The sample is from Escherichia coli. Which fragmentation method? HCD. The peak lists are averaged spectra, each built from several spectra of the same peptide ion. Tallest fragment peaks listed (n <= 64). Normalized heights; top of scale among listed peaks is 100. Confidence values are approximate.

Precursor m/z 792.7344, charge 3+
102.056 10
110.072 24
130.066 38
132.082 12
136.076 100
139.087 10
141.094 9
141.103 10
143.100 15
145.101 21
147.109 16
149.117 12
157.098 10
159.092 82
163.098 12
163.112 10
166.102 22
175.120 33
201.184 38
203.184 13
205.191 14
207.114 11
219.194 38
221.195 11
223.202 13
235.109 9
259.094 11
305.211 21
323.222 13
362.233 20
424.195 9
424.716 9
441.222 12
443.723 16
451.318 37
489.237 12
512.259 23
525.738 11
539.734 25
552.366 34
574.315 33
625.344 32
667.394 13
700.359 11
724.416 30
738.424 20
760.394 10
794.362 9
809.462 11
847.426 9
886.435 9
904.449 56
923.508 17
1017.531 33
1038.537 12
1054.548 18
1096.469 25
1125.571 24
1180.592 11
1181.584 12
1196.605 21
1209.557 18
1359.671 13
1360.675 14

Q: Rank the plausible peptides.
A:
1. [iTRAQ8plex]-GPDWSGIYASDNAILAHER | 0.99

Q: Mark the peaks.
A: y1 175.120 | y3 441.222 | y4 512.259 | y5 625.344 | y6 738.424 | y7 809.462 | y8 923.508 | y9 1038.537 | y10 1125.571 | y11 1196.605 | y12 1359.671 | b1 362.233 | b3 574.315 | b4 760.394 | b5 847.426 | b6 904.449 | b7 1017.531 | b8 1180.592 | y3-NH3 424.195 | b6-H2O 886.435 | internal-YA-CO 207.114 | internal-YA 235.109 | immonium E 102.056 | immonium H 110.072 | immonium Y 136.076 | immonium W 159.092 | tag ion 305.211 | b8 isotope 1181.584 | y12 isotope 1360.675

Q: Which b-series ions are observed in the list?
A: b1, b3, b4, b5, b6, b7 and b8.

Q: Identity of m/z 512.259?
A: m/z 512.259 is labelled y4, which refers to the last 4 residues (AHER), charge 1+.